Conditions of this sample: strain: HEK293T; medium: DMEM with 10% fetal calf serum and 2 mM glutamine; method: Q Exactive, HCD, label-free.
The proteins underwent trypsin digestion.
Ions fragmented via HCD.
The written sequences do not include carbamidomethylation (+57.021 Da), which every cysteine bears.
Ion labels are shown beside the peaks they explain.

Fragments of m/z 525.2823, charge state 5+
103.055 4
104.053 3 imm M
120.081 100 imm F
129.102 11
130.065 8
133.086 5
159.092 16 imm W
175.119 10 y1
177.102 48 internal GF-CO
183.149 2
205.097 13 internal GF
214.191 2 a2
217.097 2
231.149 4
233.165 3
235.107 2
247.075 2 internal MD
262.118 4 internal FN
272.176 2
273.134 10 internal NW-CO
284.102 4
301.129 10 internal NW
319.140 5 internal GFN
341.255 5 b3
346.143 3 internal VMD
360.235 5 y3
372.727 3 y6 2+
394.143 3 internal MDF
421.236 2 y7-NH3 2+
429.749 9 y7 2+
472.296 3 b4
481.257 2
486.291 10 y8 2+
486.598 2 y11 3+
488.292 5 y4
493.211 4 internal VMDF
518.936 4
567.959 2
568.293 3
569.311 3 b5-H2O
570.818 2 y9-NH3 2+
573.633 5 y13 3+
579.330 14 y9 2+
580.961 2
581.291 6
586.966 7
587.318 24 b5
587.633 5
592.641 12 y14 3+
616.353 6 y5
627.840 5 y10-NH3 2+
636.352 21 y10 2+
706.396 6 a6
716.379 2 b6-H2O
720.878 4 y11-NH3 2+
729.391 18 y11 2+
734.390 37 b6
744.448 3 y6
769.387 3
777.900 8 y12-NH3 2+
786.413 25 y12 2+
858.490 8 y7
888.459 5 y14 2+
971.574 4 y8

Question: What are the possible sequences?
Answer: KIVMDFLGFNWNWINKQQGKR - 0.99

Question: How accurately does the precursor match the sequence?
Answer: Expected m/z 525.2811; deviation +2.4 ppm.

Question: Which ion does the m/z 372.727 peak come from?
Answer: The peak at m/z 372.727 is assigned to y6 2+, which represents the last 6 residues (KQQGKR), charge 2+.